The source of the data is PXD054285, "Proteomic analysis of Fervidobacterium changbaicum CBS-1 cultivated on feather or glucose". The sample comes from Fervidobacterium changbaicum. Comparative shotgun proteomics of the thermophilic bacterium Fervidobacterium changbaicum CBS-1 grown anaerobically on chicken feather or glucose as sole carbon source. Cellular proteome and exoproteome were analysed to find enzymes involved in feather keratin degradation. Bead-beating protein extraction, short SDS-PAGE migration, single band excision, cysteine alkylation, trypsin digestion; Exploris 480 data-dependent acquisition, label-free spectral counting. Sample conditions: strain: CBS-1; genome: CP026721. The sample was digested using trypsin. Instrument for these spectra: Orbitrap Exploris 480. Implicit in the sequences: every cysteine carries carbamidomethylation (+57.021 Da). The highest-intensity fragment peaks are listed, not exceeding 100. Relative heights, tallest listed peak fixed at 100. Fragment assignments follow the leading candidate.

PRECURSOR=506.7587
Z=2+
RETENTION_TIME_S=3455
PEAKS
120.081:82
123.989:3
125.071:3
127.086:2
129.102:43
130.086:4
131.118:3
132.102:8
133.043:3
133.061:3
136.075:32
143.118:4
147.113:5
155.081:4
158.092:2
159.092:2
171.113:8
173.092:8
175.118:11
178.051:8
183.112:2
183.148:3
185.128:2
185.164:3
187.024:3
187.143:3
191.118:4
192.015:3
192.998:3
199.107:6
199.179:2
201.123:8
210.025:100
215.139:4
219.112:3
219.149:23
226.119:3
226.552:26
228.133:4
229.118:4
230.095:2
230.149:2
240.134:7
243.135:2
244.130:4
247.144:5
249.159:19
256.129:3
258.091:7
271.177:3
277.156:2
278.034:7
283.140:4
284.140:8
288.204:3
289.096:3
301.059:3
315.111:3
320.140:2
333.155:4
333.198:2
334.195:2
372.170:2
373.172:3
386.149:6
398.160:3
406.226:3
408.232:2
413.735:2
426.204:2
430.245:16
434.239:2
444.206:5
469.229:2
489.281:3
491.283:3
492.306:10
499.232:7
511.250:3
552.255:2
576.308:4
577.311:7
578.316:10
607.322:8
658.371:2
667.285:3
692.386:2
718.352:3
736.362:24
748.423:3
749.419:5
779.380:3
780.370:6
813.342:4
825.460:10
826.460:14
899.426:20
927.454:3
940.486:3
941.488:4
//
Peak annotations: [(175.118, "y1 +R"), (288.204, "y2 +L"), (607.322, "y5 +DGF"), (736.362, "y6 +E"), (899.426, "y7 +Y"), (277.156, "b2 +IY"), (158.092, "y1-17"), (271.177, "y2-17"), (718.352, "y6-18"), (249.159, "a2"), (120.081, "immonium F"), (136.075, "immonium Y")]
Sequences that fit:
* IYEDGFLR (prob. 95%)
Monoisotopic mass: 1011.5025 Da | Mass error: +0.3 ppm | Share of listed intensity explained: 27% | Bond coverage: 5 of 7 | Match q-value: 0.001 | Protein match: M42 family peptidase (CBS1_04255, A0ABX5QRF8) | Organism: Fervidobacterium changbaicum | Order taken from the database: D4-F6